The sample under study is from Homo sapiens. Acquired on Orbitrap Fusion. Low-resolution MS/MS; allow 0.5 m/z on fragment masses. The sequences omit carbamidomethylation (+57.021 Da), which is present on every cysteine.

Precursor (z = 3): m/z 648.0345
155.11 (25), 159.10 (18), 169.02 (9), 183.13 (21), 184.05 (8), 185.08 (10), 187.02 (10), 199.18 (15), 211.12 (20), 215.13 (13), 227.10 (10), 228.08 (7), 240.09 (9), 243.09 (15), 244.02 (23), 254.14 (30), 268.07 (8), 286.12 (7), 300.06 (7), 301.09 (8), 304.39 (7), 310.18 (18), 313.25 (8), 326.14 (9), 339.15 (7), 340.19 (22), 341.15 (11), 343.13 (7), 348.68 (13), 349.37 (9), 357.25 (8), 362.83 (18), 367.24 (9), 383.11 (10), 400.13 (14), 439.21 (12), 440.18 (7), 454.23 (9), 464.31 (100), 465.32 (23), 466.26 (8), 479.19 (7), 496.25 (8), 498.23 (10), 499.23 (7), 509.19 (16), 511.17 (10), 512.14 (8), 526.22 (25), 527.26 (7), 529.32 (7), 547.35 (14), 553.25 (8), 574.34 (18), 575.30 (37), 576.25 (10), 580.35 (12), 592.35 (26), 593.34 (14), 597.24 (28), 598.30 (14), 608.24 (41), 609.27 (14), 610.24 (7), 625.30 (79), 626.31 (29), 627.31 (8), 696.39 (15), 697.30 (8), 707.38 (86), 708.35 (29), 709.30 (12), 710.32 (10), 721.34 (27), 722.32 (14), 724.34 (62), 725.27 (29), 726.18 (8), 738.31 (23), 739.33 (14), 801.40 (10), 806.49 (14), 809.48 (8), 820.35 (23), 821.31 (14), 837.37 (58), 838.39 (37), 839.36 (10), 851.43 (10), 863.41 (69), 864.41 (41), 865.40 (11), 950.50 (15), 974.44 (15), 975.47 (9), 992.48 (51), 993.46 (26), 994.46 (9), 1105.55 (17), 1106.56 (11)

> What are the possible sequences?
VPAGNWVLIEGVDQPIVK[Label:13C(6)15N(2)] (confident, 99%)

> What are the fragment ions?
y1 155.11
y2 254.14
y3 367.24
y4 464.31
y5 592.35
y6 707.38
y7 806.49
y8 863.41
y9 992.48
y10 1105.55
y10++ 553.25
b3 268.07
b5 439.21
b6 625.30
b6++ 313.25
b7 724.34
b8 837.37
b9 950.50
y5-H2O 574.34
y5-NH3 575.30
b6-NH3 608.24
a3 240.09
a6 597.24
a7 696.39
y14++ or a8 809.48
immonium W 159.10
y4 iso1 465.32
y5-NH3 iso1 576.25
b6-NH3 iso1 609.27
b6 iso1 626.31
y6 iso1 708.35
b7 iso1 725.27
b8 iso1 838.39
y8 iso1 864.41
y9 iso1 993.46
y10 iso1 1106.56

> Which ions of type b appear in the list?
b3, b5, b6, b7, b8 and b9.

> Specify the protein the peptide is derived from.
116 kDa U5 small nuclear ribonucleoprotein component (EFTUD2, Q15029), residues 544 to 561.

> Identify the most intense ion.
mz=464.31; ion=y4; description=the last 4 residues (PIVK), charge 1+